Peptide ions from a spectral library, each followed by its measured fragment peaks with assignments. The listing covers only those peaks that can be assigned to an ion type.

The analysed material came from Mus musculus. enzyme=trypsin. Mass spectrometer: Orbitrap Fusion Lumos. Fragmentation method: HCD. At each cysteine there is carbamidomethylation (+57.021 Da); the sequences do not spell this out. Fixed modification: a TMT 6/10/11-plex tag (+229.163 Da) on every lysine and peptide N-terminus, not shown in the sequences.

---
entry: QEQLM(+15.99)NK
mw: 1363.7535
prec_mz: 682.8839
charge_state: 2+
mz: [230.170, 330.234, 358.229, 376.276, 459.277, 487.272, 490.319, 573.356, 587.335, 615.329, 650.885, 686.440, 700.419, 728.414, 811.452, 814.498, 925.493, 943.539]
intensity: [15, 3, 6, 7, 2, 8, 4, 7, 5, 7, 100, 4, 5, 6, 4, 4, 2, 5]
ion: ["tag ion", "a_1", "b_1", "y_1", "a_2", "b_2", "y_2", "y_3-CH4SO", "a_3", "b_3", "prec-CH4SO++", "y_4-CH4SO", "a_4", "b_4", "b_5-CH4SO", "y_5-CH4SO", "b_6-CH4SO", "y_6-CH4SO"]
Match confidence: 0.99